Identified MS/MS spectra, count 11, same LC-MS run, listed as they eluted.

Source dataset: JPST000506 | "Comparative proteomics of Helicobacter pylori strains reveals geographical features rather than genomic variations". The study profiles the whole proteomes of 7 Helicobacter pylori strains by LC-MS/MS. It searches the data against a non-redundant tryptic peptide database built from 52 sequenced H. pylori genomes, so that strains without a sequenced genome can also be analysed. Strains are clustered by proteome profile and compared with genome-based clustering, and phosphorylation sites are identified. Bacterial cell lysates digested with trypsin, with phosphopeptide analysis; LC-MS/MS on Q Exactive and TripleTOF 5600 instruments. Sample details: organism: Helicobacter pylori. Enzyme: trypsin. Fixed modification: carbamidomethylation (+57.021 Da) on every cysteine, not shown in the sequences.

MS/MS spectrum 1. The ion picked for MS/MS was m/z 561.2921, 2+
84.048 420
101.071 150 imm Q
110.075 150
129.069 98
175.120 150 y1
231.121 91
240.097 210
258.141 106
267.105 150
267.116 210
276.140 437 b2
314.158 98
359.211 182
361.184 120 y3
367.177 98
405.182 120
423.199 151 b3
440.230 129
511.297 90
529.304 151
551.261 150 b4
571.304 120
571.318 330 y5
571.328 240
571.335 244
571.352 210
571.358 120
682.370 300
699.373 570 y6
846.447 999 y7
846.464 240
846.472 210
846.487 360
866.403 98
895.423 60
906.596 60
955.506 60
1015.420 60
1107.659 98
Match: M(+15.99)KFQPLGER (confident)
Calculated monoisotopic mass: 1120.5699 Da; Precursor mass error: -0.2 ppm; Intensity explained: 39%; Backbone bonds with an ion: 5 of 8; Taxon: Helicobacter pylori

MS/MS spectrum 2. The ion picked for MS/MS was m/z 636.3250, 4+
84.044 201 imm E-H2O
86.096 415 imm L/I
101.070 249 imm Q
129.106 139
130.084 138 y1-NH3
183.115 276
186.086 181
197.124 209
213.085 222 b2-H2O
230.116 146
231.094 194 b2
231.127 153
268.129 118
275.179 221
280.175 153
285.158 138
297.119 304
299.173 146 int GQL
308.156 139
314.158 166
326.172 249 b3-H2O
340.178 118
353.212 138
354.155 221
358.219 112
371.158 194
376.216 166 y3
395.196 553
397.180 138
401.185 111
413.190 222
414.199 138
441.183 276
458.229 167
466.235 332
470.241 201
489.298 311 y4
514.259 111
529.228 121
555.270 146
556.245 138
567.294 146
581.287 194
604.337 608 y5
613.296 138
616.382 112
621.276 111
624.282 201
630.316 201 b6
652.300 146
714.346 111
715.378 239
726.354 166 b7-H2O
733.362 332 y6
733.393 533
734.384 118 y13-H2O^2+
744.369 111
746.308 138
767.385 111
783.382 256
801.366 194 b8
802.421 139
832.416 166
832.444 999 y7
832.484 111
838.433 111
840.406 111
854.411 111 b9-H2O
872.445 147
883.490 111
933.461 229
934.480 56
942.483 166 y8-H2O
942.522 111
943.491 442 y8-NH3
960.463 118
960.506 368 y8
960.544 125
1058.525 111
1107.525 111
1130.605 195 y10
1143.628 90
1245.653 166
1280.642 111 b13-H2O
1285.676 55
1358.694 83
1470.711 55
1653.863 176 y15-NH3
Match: ETISAQNGAQGQLNGLQVEDLTQK (fairly confident)
Calculated monoisotopic mass: 2541.2671 Da; Precursor mass error: +1.5 ppm; Intensity explained: 38%; Backbone bonds with an ion: 10 of 23

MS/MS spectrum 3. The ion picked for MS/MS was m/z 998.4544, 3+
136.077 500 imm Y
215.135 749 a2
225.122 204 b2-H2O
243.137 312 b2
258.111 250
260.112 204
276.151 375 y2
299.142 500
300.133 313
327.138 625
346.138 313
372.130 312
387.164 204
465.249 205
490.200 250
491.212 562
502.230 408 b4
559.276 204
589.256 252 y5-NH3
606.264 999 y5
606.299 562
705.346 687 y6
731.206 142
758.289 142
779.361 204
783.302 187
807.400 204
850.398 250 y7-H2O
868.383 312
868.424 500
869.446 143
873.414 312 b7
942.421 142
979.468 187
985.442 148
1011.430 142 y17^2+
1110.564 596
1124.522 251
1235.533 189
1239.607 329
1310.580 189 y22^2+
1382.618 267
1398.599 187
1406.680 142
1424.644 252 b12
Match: ELMQEEIVHADENSEEIEYVSNEEK (fairly confident)
Calculated monoisotopic mass: 2992.3132 Da; Precursor mass error: +9.4 ppm; Intensity explained: 39%; Backbone bonds with an ion: 9 of 24; Taxon: Helicobacter pylori

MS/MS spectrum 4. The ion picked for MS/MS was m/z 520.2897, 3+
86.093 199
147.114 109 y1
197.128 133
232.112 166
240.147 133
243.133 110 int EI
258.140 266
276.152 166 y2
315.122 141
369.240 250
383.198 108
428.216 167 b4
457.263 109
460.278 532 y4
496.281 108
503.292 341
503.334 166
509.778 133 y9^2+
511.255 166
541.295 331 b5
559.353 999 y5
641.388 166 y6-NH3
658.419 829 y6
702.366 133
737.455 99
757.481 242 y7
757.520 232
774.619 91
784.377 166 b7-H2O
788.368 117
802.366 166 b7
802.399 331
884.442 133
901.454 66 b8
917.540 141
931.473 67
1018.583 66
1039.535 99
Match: IGQEITCVVVAIEK (confident)
Calculated monoisotopic mass: 1557.8436 Da; Precursor mass error: +2.3 ppm; Intensity explained: 52%; Backbone bonds with an ion: 8 of 13; Taxon: Helicobacter pylori

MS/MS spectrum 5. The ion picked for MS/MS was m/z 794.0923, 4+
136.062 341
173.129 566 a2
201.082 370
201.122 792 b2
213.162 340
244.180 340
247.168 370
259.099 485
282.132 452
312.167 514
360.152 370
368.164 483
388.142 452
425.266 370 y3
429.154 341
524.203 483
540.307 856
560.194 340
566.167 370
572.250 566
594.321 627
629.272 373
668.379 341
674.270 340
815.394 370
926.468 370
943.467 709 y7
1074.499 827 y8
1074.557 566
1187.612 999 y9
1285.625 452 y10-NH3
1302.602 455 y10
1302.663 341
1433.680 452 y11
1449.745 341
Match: SIEEEATNCSDSSMQAMDIMQFQDIHR (fairly confident)
Calculated monoisotopic mass: 3172.3206 Da; Precursor mass error: +6.1 ppm; Intensity explained: 34%; Backbone bonds with an ion: 7 of 26

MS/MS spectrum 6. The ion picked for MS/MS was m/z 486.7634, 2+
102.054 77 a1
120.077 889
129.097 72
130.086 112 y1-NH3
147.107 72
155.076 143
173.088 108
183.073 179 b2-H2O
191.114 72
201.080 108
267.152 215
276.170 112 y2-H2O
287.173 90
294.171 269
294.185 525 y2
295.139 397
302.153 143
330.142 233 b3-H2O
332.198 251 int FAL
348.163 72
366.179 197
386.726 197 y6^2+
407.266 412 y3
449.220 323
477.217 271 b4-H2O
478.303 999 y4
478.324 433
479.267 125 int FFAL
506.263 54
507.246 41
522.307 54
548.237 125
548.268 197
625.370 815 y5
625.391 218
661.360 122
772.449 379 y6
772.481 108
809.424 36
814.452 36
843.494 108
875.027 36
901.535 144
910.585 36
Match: EAFFALFK (confident)
Calculated monoisotopic mass: 971.5117 Da; Precursor mass error: +0.6 ppm; Intensity explained: 49%; Backbone bonds with an ion: 5 of 7

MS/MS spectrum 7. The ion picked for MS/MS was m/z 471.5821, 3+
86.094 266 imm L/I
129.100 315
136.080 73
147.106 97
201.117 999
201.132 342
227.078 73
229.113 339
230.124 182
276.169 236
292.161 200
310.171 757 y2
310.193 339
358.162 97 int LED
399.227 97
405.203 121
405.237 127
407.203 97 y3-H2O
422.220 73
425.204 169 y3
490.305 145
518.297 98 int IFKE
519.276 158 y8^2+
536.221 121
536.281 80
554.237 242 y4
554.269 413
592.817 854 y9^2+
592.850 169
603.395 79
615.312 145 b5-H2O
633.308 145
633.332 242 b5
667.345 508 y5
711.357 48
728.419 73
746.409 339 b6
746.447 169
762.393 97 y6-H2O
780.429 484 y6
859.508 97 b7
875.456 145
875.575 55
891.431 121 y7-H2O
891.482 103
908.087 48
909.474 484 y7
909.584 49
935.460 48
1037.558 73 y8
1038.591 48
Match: DIFKEILEDYK (confident)
Calculated monoisotopic mass: 1411.7235 Da; Precursor mass error: +0.7 ppm; Intensity explained: 49%; Backbone bonds with an ion: 8 of 10; Taxon: Helicobacter pylori

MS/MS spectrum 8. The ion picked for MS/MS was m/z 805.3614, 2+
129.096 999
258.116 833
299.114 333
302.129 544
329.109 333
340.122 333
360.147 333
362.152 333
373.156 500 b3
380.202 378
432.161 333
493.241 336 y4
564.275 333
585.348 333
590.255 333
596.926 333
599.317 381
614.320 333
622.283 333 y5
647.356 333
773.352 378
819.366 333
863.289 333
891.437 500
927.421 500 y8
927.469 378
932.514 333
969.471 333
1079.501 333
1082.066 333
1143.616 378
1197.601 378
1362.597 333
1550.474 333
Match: AWDFYSFAECVSK (fairly confident)
Calculated monoisotopic mass: 1608.6919 Da; Precursor mass error: +10.2 ppm; Intensity explained: 12%; Backbone bonds with an ion: 4 of 12; Taxon: Helicobacter pylori

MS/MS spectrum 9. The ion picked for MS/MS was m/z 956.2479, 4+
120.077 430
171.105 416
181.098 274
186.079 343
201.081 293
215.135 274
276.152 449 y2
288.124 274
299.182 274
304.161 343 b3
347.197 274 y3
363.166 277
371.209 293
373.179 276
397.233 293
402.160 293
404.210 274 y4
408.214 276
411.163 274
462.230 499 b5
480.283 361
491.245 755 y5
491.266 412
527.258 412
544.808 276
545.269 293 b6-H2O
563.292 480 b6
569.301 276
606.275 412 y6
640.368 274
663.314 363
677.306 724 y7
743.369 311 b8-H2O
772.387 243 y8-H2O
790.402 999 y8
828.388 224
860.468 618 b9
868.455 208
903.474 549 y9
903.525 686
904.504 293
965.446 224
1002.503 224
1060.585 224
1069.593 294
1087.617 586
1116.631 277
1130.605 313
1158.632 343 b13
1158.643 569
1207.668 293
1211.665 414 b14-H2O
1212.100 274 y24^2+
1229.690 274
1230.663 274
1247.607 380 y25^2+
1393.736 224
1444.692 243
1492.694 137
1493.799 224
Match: FGVSATPTVVAGAAVAGGAAAESEEKTEFNVILADSGAEK (fairly confident)
Calculated monoisotopic mass: 3820.9007 Da; Precursor mass error: +16.2 ppm; Intensity explained: 40%; Backbone bonds with an ion: 15 of 39; Taxon: Helicobacter pylori

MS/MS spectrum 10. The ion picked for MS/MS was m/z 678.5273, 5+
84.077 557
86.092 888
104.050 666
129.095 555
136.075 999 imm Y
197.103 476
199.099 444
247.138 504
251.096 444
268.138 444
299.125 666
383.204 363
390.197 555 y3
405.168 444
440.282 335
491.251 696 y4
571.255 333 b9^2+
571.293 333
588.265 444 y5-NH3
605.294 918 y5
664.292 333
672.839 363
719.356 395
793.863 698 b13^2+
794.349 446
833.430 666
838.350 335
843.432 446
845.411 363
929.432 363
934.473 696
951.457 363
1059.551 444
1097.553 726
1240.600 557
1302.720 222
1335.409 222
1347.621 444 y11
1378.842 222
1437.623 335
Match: KFAYSHYDEVSQMVIAATSYYTDINTENK (fairly confident)
Calculated monoisotopic mass: 3387.5605 Da; Precursor mass error: +11.7 ppm; Intensity explained: 26%; Backbone bonds with an ion: 6 of 28

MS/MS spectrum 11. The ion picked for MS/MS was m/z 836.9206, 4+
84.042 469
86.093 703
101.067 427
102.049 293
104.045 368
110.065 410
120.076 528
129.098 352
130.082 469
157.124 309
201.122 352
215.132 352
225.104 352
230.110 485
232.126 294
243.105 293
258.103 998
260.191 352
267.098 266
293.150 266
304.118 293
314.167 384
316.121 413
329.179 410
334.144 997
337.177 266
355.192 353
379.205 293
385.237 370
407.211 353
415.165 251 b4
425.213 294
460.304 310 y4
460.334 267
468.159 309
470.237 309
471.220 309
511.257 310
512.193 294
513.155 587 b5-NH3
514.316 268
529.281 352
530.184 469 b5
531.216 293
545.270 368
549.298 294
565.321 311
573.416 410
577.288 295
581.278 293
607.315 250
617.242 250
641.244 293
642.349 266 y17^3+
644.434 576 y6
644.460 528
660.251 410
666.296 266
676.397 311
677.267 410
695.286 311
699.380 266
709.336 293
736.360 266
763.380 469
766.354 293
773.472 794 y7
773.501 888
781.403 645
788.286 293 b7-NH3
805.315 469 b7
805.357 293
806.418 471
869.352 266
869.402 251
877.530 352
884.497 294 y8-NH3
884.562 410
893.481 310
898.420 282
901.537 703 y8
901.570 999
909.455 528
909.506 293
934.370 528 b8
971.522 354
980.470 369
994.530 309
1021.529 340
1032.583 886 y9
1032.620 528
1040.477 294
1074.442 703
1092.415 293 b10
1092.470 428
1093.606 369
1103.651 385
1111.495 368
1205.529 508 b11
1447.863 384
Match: DGNQDFQESAIQSLQHVSEQAMQEAISLIK (fairly confident)
Calculated monoisotopic mass: 3343.5990 Da; Precursor mass error: +16.2 ppm; Intensity explained: 18%; Backbone bonds with an ion: 12 of 29